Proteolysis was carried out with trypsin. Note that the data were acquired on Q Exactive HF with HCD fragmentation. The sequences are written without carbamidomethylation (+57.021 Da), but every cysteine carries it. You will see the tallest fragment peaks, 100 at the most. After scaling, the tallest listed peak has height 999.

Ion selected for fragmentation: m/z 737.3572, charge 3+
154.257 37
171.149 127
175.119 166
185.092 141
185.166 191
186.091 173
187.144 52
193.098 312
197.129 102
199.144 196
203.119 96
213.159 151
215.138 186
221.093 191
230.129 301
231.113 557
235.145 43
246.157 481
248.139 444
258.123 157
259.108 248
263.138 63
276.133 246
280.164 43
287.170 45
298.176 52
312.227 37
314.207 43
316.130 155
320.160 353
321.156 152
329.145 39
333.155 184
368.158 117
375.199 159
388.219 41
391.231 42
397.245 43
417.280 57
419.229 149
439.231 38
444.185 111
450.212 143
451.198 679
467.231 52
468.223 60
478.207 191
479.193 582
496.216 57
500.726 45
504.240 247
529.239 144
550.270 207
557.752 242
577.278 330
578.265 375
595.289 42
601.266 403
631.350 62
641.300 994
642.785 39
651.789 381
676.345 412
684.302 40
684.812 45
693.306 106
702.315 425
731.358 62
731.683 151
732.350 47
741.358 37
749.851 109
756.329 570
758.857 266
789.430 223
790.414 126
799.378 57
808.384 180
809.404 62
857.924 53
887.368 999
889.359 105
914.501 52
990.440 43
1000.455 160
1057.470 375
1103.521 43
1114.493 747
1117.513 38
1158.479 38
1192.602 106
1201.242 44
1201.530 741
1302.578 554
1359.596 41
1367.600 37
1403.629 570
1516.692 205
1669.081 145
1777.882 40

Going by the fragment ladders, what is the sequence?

Precursor at m/z 737.3572 and 3+, hence neutral mass 2209.050 Da.

y series | from C-terminus | start H2O + H+ (19.018):
y1 175.119: +156.101 = R
y2 246.157: +71.038 = A
y3 375.199: +129.042 = E
y4 504.240: +129.041 = E
y5 641.300: +137.060 = H
y6 756.329: +115.029 = D
y7 887.368: +131.039 = M
y8 1000.455: +113.087 = L/I
y9 1057.470: +57.015 = G
y10 1114.493: +57.023 = G
y11 1201.530: +87.037 = S
y12 1302.578: +101.048 = T
y13 1403.629: +101.051 = T
End of the y ladder to MH+: 806.43 = residues not identified by this step

b series, read from the N-terminus, starting from a proton (1.007):
b2 276.133: +275.126 = possibly F + Q, or K + M(+15.99) (order not shown)
b3 333.155: +57.022 = G
b4 496.216: +163.061 = Y
b5 595.289: +99.073 = V

The complement of y 1403.629 lies 212.15 from b 595.289: possibly L/I + V (order not shown)

What the steps support is (275.126 Da)GYV(212.15 Da)TTSGGLMDHEEAR; they leave the rest open. L is written for L/I.

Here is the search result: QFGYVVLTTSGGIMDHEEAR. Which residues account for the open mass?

Gap 275.126 -> QF (275.127)
Gap 212.15 -> VL (212.152)
Whole peptide: calculated 2209.047 Da, measured 2209.050.

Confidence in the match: secure, 99%
Explained peaks: 175.119 (y1), 246.157 (y2), 375.199 (y3), 504.240 (y4), 641.300 (y5), 321.156 (y5²⁺), 756.329 (y6), 887.368 (y7), 444.185 (y7²⁺), 1000.455 (y8), 500.726 (y8²⁺), 1057.470 (y9), 529.239 (y9²⁺), 1114.493 (y10), 557.752 (y10²⁺), 1201.530 (y11), 601.266 (y11²⁺), 1302.578 (y12), 651.789 (y12²⁺), 1403.629 (y13), 702.315 (y13²⁺), 1516.692 (y14), 758.857 (y14²⁺), 808.384 (y15²⁺), 857.924 (y16²⁺), 276.133 (b2), 333.155 (b3), 496.216 (b4), 595.289 (b5), 642.785 (y12-H2O²⁺), 693.306 (y13-H2O²⁺), 749.851 (y14-H2O²⁺), 799.378 (y15-H2O²⁺), 258.123 (b2-H2O), 259.108 (b2-NH3), 316.130 (b3-NH3), 478.207 (b4-H2O), 479.193 (b4-NH3), 577.278 (b5-H2O), 578.265 (b5-NH3), 676.345 (b6-H2O), 789.430 (b7-H2O), 790.414 (b7-NH3), 1192.602 (b12-H2O), 248.139 (a2), 468.223 (a4), 731.358 (prec-H2O³⁺), 731.683 (prec-NH3³⁺), 171.149 (int VV-CO), 185.166 (int VL-CO), 187.144 (int LT-CO), 193.098 (int GY-CO), 197.129 (int LT-H2O), 199.144 (int VV), 213.159 (int VL), 215.138 (int LT), 221.093 (int GY), 235.145 (int YV-CO), 263.138 (int YV), 312.227 (int VVL), 314.207 (int VLT), 320.160 (int GYV), 368.158 (int FGY), 419.229 (int GYVV), 467.231 (int FGYV)